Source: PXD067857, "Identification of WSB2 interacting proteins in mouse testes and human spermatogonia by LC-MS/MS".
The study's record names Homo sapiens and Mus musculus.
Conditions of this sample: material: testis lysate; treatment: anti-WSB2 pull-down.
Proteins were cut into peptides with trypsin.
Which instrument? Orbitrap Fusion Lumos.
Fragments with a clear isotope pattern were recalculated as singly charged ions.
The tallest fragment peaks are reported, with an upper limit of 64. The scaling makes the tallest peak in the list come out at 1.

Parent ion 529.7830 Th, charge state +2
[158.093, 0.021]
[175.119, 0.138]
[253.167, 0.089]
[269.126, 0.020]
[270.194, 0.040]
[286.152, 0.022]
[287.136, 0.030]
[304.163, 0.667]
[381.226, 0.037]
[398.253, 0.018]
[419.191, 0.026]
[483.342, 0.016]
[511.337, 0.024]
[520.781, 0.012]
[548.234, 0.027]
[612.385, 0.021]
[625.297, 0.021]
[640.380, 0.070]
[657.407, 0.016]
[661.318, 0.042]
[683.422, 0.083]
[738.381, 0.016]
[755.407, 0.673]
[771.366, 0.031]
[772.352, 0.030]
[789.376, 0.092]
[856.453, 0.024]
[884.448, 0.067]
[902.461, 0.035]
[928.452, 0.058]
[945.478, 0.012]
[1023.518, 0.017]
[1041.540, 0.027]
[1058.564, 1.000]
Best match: LRQLEDER (99%)
PTMs: none; Formula: C43H75N15O16; Calculated mass: 1057.5516 Da; Error: -0.2 ppm; Backbone bonds with an ion: 7 of 7; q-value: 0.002; From protein: Myosin-11 (Myh11, O08638); Protein positions: 1338-1345; Protein's organism: Mus musculus; Neutral mass: 1057.551 Da; Residues whose order the peaks leave open: none
What each peak is: 158.093 y1-NH3, 175.119 y1, 253.167 b2-NH3, 270.194 b2, 286.152 y2-H2O, 287.136 y2-NH3, 304.163 y2, 381.226 b3-NH3, 398.253 b3, 419.191 y3, 483.342 a4, 511.337 b4, 520.781 precursor-H2O^2, 548.234 y4, 612.385 a5, 640.380 b5, 661.318 y5, 738.381 b6-NH3, 755.407 b6, 771.366 y6-H2O, 772.352 y6-NH3, 789.376 y6, 856.453 a7, 884.448 b7, 928.452 y7-NH3, 945.478 y7, 1058.564 precursor